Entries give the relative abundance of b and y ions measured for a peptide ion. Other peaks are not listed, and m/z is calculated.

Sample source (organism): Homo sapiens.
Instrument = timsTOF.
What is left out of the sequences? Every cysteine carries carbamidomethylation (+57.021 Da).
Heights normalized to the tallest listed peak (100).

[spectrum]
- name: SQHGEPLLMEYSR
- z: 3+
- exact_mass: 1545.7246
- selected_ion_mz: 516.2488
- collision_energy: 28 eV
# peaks
262.15[23][y2]  318.64[30][b6++]  343.15[35][y5++]  353.16[9][b3]  375.18[47][b7++]
410.18[14][b4]  425.21[44][y3]  431.72[39][b8++]  497.24[30][b9++]  539.22[61][b5]
554.26[57][y4]  561.77[10][b10++]  636.27[24][b6]  666.32[28][y11++]  685.30[100][y5]
749.36[21][b7]  798.38[32][y6]  862.44[35][b8]  911.47[8][y7]  993.48[11][b9]
1122.52[22][b10]

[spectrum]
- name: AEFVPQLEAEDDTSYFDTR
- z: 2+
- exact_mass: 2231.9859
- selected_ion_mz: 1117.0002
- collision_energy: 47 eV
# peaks
276.17[67][y2]  348.16[81][b3]  391.19[56][y3]  447.22[61][b4]  538.26[52][y4]
544.28[38][b5]  672.34[54][b6]  785.42[42][b7]  788.36[31][y6]  914.46[100][b8]
985.50[50][b9]  1119.46[23][y9]  1248.50[54][y10]  1319.54[31][y11]  1448.58[42][y12]
1561.67[50][y13]

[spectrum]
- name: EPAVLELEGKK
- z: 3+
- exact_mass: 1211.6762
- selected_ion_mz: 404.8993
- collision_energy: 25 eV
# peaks
275.21[36][y2]  332.23[49][y3]  352.20[37][y6++]  408.74[39][y7++]  461.27[100][y4]
510.29[20][b5]  574.36[32][y5]  703.40[97][y6]  816.48[84][y7]  915.55[30][y8]
986.59[31][y9]

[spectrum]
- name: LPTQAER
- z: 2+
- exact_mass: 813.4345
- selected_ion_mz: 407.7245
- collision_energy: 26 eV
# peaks
304.16[20][y2]  375.20[51][y3]  503.26[100][y4]  604.30[46][y5]  640.33[29][b6]

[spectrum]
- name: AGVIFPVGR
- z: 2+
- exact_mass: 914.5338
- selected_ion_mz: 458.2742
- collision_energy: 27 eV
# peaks
228.13[6][b3]  232.14[1][y2]  331.21[5][y3]  341.22[3][b4]  428.26[73][y4]
488.29[4][b5]  575.33[100][y5]  585.34[1][b6]  684.41[1][b7]  688.41[52][y6]
787.48[2][y7]  844.50[4][y8]

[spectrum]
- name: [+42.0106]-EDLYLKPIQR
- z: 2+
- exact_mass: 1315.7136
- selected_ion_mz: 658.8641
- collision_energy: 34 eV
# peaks
287.09[32][b2]  303.18[17][y2]  400.17[20][b3]  513.31[100][y4]  563.23[27][b4]
641.41[26][y5]  676.32[20][b5]  754.49[58][y6]  917.56[17][y7]  1145.67[11][y9]